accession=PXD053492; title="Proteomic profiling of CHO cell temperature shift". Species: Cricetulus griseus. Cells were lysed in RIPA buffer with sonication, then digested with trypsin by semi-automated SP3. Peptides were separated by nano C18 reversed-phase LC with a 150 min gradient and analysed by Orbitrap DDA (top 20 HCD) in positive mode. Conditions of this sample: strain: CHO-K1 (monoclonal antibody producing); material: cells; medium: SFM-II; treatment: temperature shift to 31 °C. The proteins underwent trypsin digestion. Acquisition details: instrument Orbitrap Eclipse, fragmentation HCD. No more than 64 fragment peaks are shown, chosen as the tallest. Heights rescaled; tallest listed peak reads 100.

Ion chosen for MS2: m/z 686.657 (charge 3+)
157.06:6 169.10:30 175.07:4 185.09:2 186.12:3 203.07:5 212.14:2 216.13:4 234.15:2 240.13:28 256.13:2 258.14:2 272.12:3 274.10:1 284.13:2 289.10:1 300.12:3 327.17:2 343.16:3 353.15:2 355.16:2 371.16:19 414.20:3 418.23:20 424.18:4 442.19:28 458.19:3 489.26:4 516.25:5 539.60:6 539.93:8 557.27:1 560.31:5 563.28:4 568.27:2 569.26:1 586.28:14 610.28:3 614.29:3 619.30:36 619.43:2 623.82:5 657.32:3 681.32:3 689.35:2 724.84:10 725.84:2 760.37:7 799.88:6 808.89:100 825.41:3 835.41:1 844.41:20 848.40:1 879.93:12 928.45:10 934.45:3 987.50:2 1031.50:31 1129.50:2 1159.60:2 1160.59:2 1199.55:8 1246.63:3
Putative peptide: SDPAAPASDSKPSSAEAAPSSK - very high
Chemical formula: C84H136N24O36
Calculated mass: 2056.9549 Da
Share of listed intensity explained: 87%
Bond coverage: 15 of 21
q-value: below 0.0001
Source protein: Brain abundant, membrane attached signal protein 1 (LOC113833947, A0A8C2LTY0)
Location: 161-182
Protein's organism: Cricetulus griseus
Precursor neutral mass: 2056.949 Da
Identified fragments:
169.10,internal PA
175.07,a2
185.09,internal PS
203.07,b2
216.13,y2-H2O
234.15,y2
240.13,internal PAA
256.13,internal PAS
272.12,a3
274.10,internal ASD
284.13,internal DPA
300.12,b3
327.17,internal APAS
343.16,a4
353.15,b4-H2O
355.16,internal DPAA
371.16,b4
414.20,a5
418.23,y4
424.18,b5-H2O
442.19,b5
458.19,internal PASDS
489.26,y5
516.25,y11++
560.31,y6
586.28,internal PASDSK
610.28,b7
619.30,y20+++
623.82,y13++
689.35,y7
724.84,y15++
760.37,y16++
799.88,y17-H2O++
808.89,y17++
835.41,y18-H2O++
844.41,y18++
879.93,y19++
928.45,y20++
934.45,y10
1031.50,y11
1159.60,y12
1246.63,y13